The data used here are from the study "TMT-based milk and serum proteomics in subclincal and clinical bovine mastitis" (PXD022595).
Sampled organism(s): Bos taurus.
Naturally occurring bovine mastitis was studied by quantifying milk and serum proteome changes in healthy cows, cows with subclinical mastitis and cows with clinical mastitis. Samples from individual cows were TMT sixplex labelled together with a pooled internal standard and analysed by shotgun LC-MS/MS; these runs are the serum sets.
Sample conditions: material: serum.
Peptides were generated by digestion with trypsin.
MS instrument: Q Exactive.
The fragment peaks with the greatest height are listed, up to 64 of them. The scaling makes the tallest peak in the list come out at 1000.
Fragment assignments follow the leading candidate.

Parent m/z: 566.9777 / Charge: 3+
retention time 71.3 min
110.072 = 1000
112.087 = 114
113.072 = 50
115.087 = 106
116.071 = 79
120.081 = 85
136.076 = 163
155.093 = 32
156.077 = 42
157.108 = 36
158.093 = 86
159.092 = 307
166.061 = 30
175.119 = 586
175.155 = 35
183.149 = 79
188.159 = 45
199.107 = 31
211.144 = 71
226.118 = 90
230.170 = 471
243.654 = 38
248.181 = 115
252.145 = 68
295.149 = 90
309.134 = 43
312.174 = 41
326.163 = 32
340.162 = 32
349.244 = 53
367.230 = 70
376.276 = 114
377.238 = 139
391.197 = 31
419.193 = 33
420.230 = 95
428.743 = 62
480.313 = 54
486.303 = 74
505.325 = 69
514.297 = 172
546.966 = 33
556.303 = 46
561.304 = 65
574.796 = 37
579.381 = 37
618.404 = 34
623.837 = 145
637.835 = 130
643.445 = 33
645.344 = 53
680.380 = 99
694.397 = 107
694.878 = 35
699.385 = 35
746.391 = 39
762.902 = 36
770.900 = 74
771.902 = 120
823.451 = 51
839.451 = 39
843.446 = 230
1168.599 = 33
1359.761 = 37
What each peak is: 110.072 imm. H, 112.087 imm. R-NH3, 120.081 imm. F, 136.076 imm. Y, 157.108 y1-H2O, 158.093 y1-NH3, 159.092 imm. W, 175.119 y1, 199.107 PT internal, 230.170 cleaved tag, 295.149 y2-NH3, 312.174 y2, 349.244 a1, 377.238 b1, 419.193 PTGY internal, 420.230 b4-NH3++, 428.743 b4++, 486.303 a2, 514.297 b2, 556.303 b7++, 561.304 precursor-NH3+++, 637.835 b8++, 645.344 y5, 746.391 y6, 762.902 b10++, 839.451 b4-NH3, 843.446 y7, 1168.599 y9-NH3
Call: (tmt)-FHWRPTGYIHR
Reliability: near certain, 99%
Chemical formula: C78[13C]4H116N23[15N]O16
Calculated mass: 1697.9106 Da
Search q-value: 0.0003
Taxon: Bos taurus
Measured neutral mass: 1697.911 Da
Residues the ladder does not order: W3-R4